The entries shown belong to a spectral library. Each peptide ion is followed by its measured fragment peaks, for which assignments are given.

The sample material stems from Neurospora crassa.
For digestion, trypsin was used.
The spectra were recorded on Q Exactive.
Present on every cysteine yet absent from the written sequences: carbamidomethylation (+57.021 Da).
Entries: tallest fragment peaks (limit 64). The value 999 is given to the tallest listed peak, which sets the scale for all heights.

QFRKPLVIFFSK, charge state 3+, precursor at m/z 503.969
101.072,101 = a1
110.072,156
115.088,74
120.081,999 = F immonium
127.087,52
129.103,600 = y1-H2O
130.087,237 = y1-NH3
136.076,178
143.118,124
147.113,267 = y1
154.050,76
159.092,97
167.081,88
171.077,108
171.114,57
173.129,90
175.120,302
183.150,108
184.073,51
184.109,52
185.166,104
200.140,66
201.124,75
207.113,51
211.145,64
213.161,86
214.101,91
216.135,111 = y2-H2O
217.118,183 = y2-NH3
229.095,87
231.114,55
233.166,205
234.146,286 = y2
242.096,58
244.166,57
259.141,83
261.161,143
267.149,88
286.152,65
295.144,51
320.684,49 = b5-NH3++
360.229,52 = y9+++
363.230,260
376.731,98 = b6-H2O++
381.214,143 = y3
412.270,69
412.763,301
415.208,57 = b3-NH3
426.269,104 = b7-H2O++
450.245,138
486.307,60
487.228,239
528.284,172 = y4
543.308,95 = b4-NH3
560.336,58 = b4
563.331,199
610.311,49
641.371,100 = y5
676.417,142
725.338,73
740.438,63 = y6
747.451,153
763.448,267
838.421,53
Confidence: 99%

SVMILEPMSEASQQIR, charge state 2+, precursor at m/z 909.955
101.072,42 = Q immonium
104.054,233 = M immonium
110.072,105
120.081,145
129.102,122
136.077,70
141.102,51
153.103,41
157.134,46
158.092,37 = y1-NH3
159.113,158 = a2
169.097,201 = b2-H2O
175.119,194 = y1
184.074,50
185.129,83
186.088,84
187.108,411 = b2
197.129,43
199.181,92 = int. IL-CO
201.106,38
201.124,49
209.141,41
215.140,49 = int. LE-CO
217.137,239 = int. MI-CO
227.176,92 = int. IL
228.135,51
240.135,54
243.135,105 = int. LE
245.132,179 = int. MI
245.187,99
273.128,207
282.182,283
285.156,43
300.139,75 = b3-H2O
300.192,54
312.156,42
313.187,38
318.149,637 = b3
329.146,55
332.198,67
358.215,69 = int. MIL
383.156,44
400.184,141
403.238,104 = a4
413.220,119 = b4-H2O
413.276,248
431.234,228 = b4
454.230,39
499.250,49
539.329,48
544.319,52 = b5
631.351,52 = y5
702.392,178 = y6
831.426,63 = y7
867.498,49
918.467,126 = y8
919.456,57
1049.491,40
1129.522,62 = y10-NH3
1146.560,999 = y10
1257.572,40 = b12-H2O
1275.603,199 = b12
1277.591,54
1388.692,153 = y12
Confidence: 99%